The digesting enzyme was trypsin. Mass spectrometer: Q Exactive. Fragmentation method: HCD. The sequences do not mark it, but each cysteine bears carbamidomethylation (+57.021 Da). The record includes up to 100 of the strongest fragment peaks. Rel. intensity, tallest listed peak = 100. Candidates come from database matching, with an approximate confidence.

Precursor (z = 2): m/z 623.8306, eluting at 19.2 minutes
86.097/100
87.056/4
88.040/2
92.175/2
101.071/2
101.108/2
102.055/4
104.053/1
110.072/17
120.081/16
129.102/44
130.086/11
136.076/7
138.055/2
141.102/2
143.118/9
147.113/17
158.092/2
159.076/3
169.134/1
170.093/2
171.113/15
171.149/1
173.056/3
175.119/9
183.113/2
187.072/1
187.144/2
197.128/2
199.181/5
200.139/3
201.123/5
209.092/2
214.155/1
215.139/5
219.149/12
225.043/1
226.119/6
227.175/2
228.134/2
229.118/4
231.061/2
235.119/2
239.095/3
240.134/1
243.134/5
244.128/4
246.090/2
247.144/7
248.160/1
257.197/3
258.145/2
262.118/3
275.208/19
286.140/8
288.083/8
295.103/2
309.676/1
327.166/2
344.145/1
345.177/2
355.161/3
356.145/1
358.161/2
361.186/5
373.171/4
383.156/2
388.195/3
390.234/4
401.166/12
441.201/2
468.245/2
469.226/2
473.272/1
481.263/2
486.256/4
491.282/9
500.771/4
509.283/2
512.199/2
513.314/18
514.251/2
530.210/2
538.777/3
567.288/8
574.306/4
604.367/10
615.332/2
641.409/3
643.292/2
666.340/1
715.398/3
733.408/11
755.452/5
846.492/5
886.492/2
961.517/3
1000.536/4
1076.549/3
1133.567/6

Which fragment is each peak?
  147.113 y1 +K
  275.208 y2 +K
  390.234 y3 +D
  491.282 y4 +T
  604.367 y5 +L
  733.408 y6 +E
  846.492 y7 +L
  961.517 y8 +D
  481.263 y8^2
  1076.549 y9 +D
  538.777 y9^2
  1133.567 y10 +G
  567.288 y10^2
  171.113 b2 +LG
  286.140 b3 +D
  401.166 b4 +D
  514.251 b5 +L
  643.292 b6 +E
  129.102 y1-H2O
  130.086 y1-NH3
  257.197 y2-H2O
  473.272 y4-H2O
  715.398 y6-H2O
  383.156 b4-H2O
  143.118 a2
  258.145 a3
  373.171 a4
  486.256 a5
  173.056 internal GD
  187.144 internal LT-CO
  197.128 internal LT-H2O
  201.123 internal DL-CO
  215.139 internal LT
  229.118 internal DL
  231.061 internal DD
  243.134 internal LE
  244.128 internal DK
  288.083 internal GDD
  327.166 internal TDK-H2O
  344.145 internal DDL
  345.177 internal TDK
  358.161 internal DLE
  86.097 imm L/I
  88.040 imm D
  101.108 imm K
  102.055 imm E

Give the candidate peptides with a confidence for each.
LGDDLELTDKK
Estimated probability: 99%

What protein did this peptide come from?
Aspartate--tRNA ligase (aspS, B6EGJ1), residues 413 to 423.

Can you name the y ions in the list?
y1, y2, y3, y4, y5, y6, y7, y8, y9 and y10.

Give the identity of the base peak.
The ion imm L/I gives the peak at m/z 86.097; it corresponds to the immonium ion of leucine or isoleucine.